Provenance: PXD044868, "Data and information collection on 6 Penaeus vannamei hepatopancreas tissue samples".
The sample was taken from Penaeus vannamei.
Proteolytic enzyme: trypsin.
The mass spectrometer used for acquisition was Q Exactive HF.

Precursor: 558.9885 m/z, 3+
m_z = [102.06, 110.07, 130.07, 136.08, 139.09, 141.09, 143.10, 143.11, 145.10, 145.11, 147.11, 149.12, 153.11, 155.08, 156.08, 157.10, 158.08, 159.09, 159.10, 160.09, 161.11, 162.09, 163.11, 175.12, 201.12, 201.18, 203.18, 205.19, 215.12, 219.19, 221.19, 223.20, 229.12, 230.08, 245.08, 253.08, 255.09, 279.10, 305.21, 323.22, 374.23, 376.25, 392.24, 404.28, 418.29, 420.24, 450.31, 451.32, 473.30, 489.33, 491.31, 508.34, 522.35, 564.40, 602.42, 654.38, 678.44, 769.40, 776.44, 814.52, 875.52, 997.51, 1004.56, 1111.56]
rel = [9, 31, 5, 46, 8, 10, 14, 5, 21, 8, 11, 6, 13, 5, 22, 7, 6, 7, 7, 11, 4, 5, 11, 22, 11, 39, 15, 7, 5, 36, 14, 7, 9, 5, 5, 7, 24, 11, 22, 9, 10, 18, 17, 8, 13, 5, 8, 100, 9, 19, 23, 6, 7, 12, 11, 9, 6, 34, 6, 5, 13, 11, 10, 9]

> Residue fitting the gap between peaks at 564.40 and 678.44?
A residue mass of 114.04, that of asparagine (N), matches the observed gap of 114.04.

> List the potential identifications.
[+304.2054]-SVYDLDNIK[+304.2054], 0.99

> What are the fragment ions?
mz,ion
136.08,Imm-Y
392.24,b1
451.32,y1
473.30,b2-H2O
491.31,b2
564.40,y2
654.38,b3
678.44,y3
769.40,b4
776.44,y4-NH3
997.51,b6
1004.56,y6-NH3
1111.56,b7